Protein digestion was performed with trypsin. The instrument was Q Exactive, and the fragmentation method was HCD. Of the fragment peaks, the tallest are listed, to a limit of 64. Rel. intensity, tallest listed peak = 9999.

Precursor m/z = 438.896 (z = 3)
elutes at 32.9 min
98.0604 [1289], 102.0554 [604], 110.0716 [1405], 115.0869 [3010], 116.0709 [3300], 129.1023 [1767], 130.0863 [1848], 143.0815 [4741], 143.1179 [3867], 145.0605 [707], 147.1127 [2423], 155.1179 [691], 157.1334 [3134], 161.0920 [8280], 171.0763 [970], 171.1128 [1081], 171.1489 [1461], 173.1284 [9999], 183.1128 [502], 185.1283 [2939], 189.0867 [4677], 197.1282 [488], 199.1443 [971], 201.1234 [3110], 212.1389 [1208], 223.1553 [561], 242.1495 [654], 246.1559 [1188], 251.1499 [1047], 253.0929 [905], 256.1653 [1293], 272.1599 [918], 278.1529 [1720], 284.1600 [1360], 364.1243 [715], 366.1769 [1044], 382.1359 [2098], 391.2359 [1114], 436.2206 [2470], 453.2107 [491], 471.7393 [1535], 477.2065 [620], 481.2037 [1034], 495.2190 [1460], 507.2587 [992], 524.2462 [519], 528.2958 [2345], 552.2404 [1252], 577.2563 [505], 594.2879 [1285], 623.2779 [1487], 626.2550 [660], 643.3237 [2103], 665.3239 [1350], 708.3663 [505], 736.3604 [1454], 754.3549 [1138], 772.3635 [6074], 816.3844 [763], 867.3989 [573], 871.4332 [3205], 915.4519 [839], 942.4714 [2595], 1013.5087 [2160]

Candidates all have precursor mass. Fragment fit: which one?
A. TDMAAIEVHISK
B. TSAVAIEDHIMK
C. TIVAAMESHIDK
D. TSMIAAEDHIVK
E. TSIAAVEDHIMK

Choice E, TSIAAVEDHIMK. For the b and y ions, the match counts are 1 for A, 7 for B, 1 for C, 2 for D and 13 for E.

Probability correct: 99%
Fragment matches:
173.1284,internal SI-CO
161.0920,a2+
772.3635,y6+
143.0815,internal AA
189.0867,b2+
143.1179,internal AV-CO
871.4332,y7+
157.1334,internal IA-CO
201.1234,internal SI
115.0869,internal AA-CO
185.1283,internal IA
942.4714,y8+
436.2206,y7++
147.1127,y1+
528.2958,y4+
1013.5087,y9+
643.3237,y5+
382.1359,internal EDH
130.0863,y1-NH3+
129.1023,y1-H2O+
278.1529,y2+
471.7393,y8++
495.2190,internal EDHI
110.0716,imm(H)
284.1600,b3-H2O+
256.1653,internal IAA
754.3549,y6-H2O+
391.2359,y3+
171.1128,internal AV
251.1499,internal HI
366.1769,internal DHI
481.2037,internal VEDH
507.2587,y9++
171.0763,b2-H2O+
272.1599,internal SIA
253.0929,internal DH
364.1243,internal EDH-H2O
242.1495,internal AAV
102.0554,imm(E)
223.1553,internal HI-CO
183.1128,internal SI-H2O